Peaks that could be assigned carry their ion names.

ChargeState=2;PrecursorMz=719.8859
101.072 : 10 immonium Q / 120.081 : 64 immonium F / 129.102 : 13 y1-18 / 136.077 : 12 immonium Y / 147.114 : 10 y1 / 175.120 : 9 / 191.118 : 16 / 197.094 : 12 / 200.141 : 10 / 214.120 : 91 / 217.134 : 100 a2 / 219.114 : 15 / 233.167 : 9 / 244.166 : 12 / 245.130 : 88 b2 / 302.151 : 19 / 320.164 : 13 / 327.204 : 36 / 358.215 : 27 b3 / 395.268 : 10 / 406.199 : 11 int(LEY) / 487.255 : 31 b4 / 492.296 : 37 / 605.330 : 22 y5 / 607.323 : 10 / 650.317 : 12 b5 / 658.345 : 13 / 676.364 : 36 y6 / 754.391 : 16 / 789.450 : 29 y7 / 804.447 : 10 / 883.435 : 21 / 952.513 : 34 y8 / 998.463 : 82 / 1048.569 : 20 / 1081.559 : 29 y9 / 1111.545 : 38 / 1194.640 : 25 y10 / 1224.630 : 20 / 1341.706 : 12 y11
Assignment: PFLEYLATQQTK (0.99)
Molecular formula: C67H103N15O20; Matched intensity: 52%; Bond coverage: 8 of 11; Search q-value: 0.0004; Precursor neutral mass: 1437.757 Da

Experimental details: The specimen is from Saccharomyces cerevisiae. Recorded for this sample: material: mitochondria; genotype: fmp40 deletion; method: Orbitrap Exploris 480, DDA positive mode. The proteins had been digested by trypsin. Fragmentation method: HCD.